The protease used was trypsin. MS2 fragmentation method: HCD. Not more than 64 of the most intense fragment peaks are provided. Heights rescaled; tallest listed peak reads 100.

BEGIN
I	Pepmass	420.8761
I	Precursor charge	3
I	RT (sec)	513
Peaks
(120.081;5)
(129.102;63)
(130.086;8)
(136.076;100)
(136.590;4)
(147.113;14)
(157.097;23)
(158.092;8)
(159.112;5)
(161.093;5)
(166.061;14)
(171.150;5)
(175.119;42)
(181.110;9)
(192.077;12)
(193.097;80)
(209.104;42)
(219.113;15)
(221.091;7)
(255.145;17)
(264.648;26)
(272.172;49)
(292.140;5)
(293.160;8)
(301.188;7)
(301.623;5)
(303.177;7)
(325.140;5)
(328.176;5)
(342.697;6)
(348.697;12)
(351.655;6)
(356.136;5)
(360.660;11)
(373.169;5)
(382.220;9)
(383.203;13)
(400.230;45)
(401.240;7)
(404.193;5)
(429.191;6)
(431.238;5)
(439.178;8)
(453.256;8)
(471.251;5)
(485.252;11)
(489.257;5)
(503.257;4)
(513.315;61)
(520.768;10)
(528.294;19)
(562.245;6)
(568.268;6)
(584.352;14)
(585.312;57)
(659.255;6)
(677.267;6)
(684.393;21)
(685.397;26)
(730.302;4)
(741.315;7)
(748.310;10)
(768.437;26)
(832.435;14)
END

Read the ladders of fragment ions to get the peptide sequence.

Precursor: m/z 420.8761; charge: 3+; neutral mass: 1259.606 Da.

The y series is read from the C-terminus and starts from water plus a proton (19.018):
y1 175.119: +156.101 = R
y2 272.172: +97.053 = P
y3 400.230: +128.058 = Q
y4 513.315: +113.085 = L/I
y5 584.352: +71.037 = A
y6 685.397: +101.045 = T
y7 832.435: +147.038 = M(+15.99)
Delta mass, final y ion to intact peptide (MH+): 428.18 = an unread stretch

Reading the b ions from the N-terminus, with a proton (1.007) as the start:
b2 221.091: +220.084 = possibly G + Y (order not shown)
b4 429.191: +208.100 = possibly A + H (order not shown)
b6 677.267: +248.076 = possibly M(+15.99) + T (order not shown)
b7 748.310: +71.043 = A

These singly charged ions give only part of the sequence: [gap 220.084][gap 208.100]M(+15.99)TALQPR. Mass does not tell L from I, so L stands for either.

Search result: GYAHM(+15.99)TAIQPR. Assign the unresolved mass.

GY weighs 220.085, for the gap of 220.084.
AH weighs 208.096, for the gap of 208.100.
The whole peptide comes to 1259.608 Da, against 1259.606 measured.

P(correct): 0.99
Peak identities: 175.12 y1+; 272.17 y2+; 136.59 y2++; 400.23 y3+; 513.32 y4+; 584.35 y5+; 685.40 y6+; 832.44 y7+; 485.25 y8++; 520.77 y9++; 221.09 b2+; 429.19 b4+; 677.27 b6+; 748.31 b7+; 158.09 y1-NH3+; 255.15 y2-NH3+; 382.22 y3-H2O+; 383.20 y3-NH3+; 768.44 y7-CH4SO+; 659.26 b6-H2O+; 730.30 b7-H2O+; 193.10 a2+; 181.11 int AH-CO; 209.10 int AH; 136.08 imm. Y